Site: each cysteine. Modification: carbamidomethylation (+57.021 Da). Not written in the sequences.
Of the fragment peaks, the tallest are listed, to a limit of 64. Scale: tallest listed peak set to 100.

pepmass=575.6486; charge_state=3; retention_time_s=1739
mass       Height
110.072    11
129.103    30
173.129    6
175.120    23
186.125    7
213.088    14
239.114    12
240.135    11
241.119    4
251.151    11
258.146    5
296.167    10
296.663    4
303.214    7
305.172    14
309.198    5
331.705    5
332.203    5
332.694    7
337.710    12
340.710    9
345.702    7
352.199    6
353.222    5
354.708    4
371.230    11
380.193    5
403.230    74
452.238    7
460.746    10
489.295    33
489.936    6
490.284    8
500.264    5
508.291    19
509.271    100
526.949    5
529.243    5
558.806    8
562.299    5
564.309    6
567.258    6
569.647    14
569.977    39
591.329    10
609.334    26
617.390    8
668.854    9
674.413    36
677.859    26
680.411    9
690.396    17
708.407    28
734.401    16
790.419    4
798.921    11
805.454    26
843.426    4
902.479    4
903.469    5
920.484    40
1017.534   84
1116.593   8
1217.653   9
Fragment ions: immonium H 110.072 | y(1) 175.120 | int GK 186.125 | int PD 213.088 | int HT 239.114 | b(2)-H2O 240.135 | b(2)-NH3 241.119 | int IH 251.151 | b(2) 258.146 | b(5)-H2O 2+ 296.167 | b(5)-NH3 2+ 296.663 | y(2) 303.214 | b(5) 2+ 305.172 | y(4) 2+ 309.198 | y(5) 2+ 337.710 | b(6)-H2O 2+ 345.702 | int IHT 352.199 | b(3)-H2O 353.222 | b(6) 2+ 354.708 | b(3) 371.230 | int EIH 380.193 | b(7) 2+ 403.230 | b(8)-NH3 2+ 452.238 | b(8) 2+ 460.746 | y(3) 489.295 | y(12) 3+ 489.936 | b(4)-H2O 490.284 | y(8)-H2O 2+ 500.264 | b(4) 508.291 | y(8) 2+ 509.271 | int PDMGK 529.243 | y(9) 2+ 558.806 | parent-H2O 3+ 569.647 | parent-NH3 3+ 569.977 | b(5)-H2O 591.329 | b(5) 609.334 | y(4) 617.390 | y(11)-H2O 2+ 668.854 | y(5) 674.413 | y(11) 2+ 677.859 | a(6) 680.411 | b(6)-H2O 690.396 | b(6) 708.407 | y(12) 2+ 734.401 | y(13) 2+ 798.921 | b(7) 805.454 | b(8)-H2O 902.479 | b(8) 920.484 | y(8) 1017.534 | y(9) 1116.593 | y(10) 1217.653
Sequences that fit:
1. KEIHTVPDMGKWKR (99%)
Mods: none; Monoisotopic mass: 1723.9192 Da; Cleavages seen: 13 of 13; Organism: Homo sapiens; Observed mass: 1723.924 Da

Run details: The sample analysed here came from Homo sapiens. Cleaved with trypsin. Fragment ions were generated by HCD.